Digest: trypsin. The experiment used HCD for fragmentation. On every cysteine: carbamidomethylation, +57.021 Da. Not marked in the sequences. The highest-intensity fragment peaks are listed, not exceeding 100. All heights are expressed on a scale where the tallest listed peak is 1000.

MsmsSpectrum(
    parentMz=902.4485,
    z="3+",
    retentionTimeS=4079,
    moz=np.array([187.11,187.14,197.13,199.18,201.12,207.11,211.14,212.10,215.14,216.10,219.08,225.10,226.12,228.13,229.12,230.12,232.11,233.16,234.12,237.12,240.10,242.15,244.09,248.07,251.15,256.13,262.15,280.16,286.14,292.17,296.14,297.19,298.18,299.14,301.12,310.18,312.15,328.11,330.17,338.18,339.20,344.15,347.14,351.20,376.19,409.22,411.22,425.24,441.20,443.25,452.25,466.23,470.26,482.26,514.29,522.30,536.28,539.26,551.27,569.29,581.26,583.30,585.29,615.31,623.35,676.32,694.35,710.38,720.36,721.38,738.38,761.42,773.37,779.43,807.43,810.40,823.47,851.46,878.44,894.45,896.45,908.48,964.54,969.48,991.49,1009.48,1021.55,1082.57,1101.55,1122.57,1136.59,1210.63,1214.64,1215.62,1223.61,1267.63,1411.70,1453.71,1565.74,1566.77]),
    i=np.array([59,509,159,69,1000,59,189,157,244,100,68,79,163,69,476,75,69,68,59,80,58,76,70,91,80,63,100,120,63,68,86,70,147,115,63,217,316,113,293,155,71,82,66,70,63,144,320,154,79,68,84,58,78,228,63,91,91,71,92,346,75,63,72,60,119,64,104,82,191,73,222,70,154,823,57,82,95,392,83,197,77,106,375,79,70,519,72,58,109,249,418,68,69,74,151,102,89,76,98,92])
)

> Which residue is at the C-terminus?
Lysine (K)

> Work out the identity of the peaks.
internal-IT-CO at 187.14, internal-IT-H2O at 197.13, a2+ at 201.12, internal-PL at 211.14, internal-IT at 215.14, internal-SGA at 216.10, internal-MS at 219.08, internal-SH at 225.10, b2+ at 229.12, internal-HL at 251.15, internal-PLS-H2O at 280.16, internal-IGD at 286.14, y2-H2O+ at 292.17, internal-ASH at 296.14, internal-PLS at 298.18, y2+ at 310.18, b3-H2O+ at 312.15, internal-DDP at 328.11, b3+ at 330.17, internal-SHL at 338.18, internal-IDD at 344.15, internal-MSGA at 347.14, internal-LASH at 409.22, y3+ at 411.22, b4-H2O+ at 425.24, internal-IDDP at 441.20, b4+ at 443.25, internal-PLSAT at 470.26, y4+ at 482.26, b5+ at 514.29, y5+ at 569.29, b6-H2O+ at 583.30, a7+ at 710.38, b7-H2O+ at 720.36, b7+ at 738.38, y7-H2O+ at 761.42, y7+ at 779.43, a8+ at 823.47, b8+ at 851.46, y8+ at 894.45, precursor-H2O+++ at 896.45, b9+ at 964.54, y9+ at 1009.48, y10+ at 1122.57, b11+ at 1136.59, y11+ at 1223.61, b12+ at 1267.63, b14+ at 1411.70

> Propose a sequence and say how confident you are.
DITLASHLIGDMSGATIDDPLSATYK (prob. 99%)

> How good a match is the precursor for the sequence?
Against the calculated m/z of 902.4495, the error is -1.1 ppm.

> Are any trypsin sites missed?
No, none.

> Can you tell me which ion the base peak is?
At m/z 201.12 the ion is a2+, which denotes the first 2 residues (DI), charge 1+, minus CO.

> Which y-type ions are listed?
y2, y3, y4, y5, y7, y8, y9, y10 and y11.